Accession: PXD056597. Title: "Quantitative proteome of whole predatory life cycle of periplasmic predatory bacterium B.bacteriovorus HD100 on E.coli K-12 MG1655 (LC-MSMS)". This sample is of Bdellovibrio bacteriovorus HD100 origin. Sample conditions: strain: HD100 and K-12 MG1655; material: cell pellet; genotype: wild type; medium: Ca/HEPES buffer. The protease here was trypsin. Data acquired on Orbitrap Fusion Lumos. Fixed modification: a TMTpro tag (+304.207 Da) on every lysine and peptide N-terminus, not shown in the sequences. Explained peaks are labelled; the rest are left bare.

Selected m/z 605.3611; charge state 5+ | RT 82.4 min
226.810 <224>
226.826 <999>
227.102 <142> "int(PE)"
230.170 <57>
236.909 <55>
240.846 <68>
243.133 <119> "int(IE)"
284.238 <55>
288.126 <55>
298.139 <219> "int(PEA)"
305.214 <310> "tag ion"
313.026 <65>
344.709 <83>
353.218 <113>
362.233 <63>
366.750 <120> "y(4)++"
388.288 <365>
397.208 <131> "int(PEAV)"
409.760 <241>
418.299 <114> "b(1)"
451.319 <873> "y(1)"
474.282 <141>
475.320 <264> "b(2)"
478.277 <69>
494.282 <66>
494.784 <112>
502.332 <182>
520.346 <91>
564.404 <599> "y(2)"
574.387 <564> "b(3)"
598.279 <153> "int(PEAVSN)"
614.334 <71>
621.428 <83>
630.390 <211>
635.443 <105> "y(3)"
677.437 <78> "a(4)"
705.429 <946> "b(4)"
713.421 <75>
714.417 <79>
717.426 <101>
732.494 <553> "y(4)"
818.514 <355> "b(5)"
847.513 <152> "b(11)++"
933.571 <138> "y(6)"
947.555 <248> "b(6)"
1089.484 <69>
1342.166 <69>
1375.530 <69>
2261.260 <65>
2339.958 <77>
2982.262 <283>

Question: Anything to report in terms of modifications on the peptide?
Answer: The answer is no.

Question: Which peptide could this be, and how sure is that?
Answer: IGVMIEVGASKPEAVSNPALK (firm)

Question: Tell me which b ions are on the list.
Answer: b1, b2, b3, b4, b5, b6 and b11.

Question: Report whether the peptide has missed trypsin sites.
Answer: None were missed.

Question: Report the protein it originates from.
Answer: Elongation factor Ts (tsf, P61331), residues 162 to 182.